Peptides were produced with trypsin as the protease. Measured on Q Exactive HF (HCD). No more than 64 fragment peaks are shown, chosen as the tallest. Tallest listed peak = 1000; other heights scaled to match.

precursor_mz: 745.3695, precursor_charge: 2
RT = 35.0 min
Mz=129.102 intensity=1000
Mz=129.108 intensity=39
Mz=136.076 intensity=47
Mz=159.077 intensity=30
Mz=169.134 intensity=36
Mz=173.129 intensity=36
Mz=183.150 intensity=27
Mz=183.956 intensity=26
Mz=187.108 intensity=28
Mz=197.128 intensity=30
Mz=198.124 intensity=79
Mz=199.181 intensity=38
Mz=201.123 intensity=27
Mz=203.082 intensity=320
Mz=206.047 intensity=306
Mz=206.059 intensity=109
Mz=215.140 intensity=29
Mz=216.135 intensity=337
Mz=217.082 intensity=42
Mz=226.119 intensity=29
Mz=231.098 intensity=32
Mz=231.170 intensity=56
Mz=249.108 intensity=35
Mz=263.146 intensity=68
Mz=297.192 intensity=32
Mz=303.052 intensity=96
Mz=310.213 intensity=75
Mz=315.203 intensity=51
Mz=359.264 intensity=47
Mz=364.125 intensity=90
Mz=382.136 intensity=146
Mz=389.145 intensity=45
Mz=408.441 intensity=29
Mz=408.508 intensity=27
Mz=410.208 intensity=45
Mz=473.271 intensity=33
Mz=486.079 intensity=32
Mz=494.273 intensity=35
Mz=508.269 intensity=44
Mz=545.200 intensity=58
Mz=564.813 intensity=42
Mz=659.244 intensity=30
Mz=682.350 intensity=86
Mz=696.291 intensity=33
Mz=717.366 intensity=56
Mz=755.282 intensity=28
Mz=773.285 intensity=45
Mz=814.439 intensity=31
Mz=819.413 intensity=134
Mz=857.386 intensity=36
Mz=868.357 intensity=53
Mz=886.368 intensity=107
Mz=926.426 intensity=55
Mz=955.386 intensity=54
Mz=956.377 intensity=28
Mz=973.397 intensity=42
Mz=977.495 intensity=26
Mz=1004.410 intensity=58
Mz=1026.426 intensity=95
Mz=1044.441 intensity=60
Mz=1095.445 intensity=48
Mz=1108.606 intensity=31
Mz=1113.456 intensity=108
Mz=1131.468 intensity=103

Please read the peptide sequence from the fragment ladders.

Taking the precursor at m/z 745.3695 with its charge of 2+, we get a neutral mass of 1488.724 Da.

The y series goes from the C-terminus, and its starting value is water plus a proton (19.018):
y2 231.170: +212.152 = possibly L/I + V
y3 359.264: +128.094 = K
y(n) 1108.606: +749.342 = a stretch that the mass alone does not identify
MH+ minus the last y ion: 381.13 = a stretch that the mass alone does not identify

For the b series, read from the N-terminus and start from a proton (1.007):
b(n) 382.136: +381.129 = a stretch that the mass alone does not identify
b(n) 545.200: +163.064 = Y
b(n) 659.244: +114.044 = N
b(n) 773.285: +114.041 = N
b(n) 886.368: +113.083 = L/I
b(n) 973.397: +87.029 = S
b(n) 1044.441: +71.044 = A
b(n) 1131.468: +87.027 = S
Whole peptide (MH+, less water) minus the last b ion: 340.25 = a stretch that the mass alone does not identify

Reading, N- to C-terminus: [381.129 Da]YNNLSASK[212.152 Da] (unresolved stretches are given as masses). Mass does not tell L from I, so L stands for either.

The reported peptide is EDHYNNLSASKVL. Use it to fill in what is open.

381.129 = EDH (calculated 381.128)
212.152 = VL (calculated 212.152)
Peptide mass: 1488.721 Da (calculated).

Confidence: very high, 99%
Annotated peaks:
- immonium Y, 136.076
- a2, 217.082
- y2, 231.170
- int SKV-H2O, 297.192
- int SKV, 315.203
- y3, 359.264
- b3-H2O, 364.125
- b3, 382.136
- y9 2+, 473.271
- b4, 545.200
- b5, 659.244
- b6-H2O, 755.282
- b6, 773.285
- b7-H2O, 868.357
- b7, 886.368
- b8-H2O, 955.386
- b8-NH3, 956.377
- b8, 973.397
- b9-H2O, 1026.426
- b9, 1044.441
- y10, 1108.606
- b10-H2O, 1113.456
- b10, 1131.468